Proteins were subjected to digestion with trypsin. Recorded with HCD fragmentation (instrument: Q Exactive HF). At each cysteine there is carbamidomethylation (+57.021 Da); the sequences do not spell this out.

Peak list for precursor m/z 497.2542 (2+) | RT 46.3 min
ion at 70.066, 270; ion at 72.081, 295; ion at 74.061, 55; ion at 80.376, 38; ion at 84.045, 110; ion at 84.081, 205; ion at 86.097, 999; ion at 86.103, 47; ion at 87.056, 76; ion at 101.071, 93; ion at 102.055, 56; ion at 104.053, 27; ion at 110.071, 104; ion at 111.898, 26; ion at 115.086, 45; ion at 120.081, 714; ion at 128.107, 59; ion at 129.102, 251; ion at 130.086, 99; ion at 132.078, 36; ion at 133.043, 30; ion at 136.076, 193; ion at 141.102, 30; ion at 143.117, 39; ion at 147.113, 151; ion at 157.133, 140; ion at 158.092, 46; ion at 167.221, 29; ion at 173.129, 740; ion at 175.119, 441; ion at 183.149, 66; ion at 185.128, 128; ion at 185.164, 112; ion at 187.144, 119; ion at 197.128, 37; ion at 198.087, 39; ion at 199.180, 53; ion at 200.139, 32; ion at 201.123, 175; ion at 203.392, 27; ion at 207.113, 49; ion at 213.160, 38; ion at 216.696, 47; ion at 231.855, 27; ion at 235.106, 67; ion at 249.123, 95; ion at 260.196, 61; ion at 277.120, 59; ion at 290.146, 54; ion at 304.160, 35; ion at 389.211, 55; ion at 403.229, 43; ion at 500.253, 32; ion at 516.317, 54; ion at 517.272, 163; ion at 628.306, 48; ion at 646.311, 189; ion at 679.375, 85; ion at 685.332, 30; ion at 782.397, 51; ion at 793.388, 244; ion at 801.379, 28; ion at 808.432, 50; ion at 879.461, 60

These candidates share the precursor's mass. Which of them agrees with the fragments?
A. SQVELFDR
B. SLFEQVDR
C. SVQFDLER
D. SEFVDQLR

B, sequence SLFEQVDR. Looking at matched b and y ions, we get 2 for A, 7 for B, 2 for C and 2 for D.

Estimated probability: 99%
Fragment matches:
m/z 86.097: immonium L/I
m/z 173.129: a2
m/z 120.081: immonium F
m/z 175.119: y1
m/z 72.081: immonium V
m/z 793.388: y6
m/z 646.311: y5
m/z 201.123: b2
m/z 517.272: y4
m/z 84.045: immonium E-H2O
m/z 249.123: internal FE-CO
m/z 101.071: immonium Q
m/z 277.120: internal FE
m/z 102.055: immonium E
m/z 389.211: y3
m/z 290.146: y2
m/z 628.306: y5-H2O
m/z 158.092: y1-NH3
m/z 500.253: y4-NH3
m/z 801.379: b7-H2O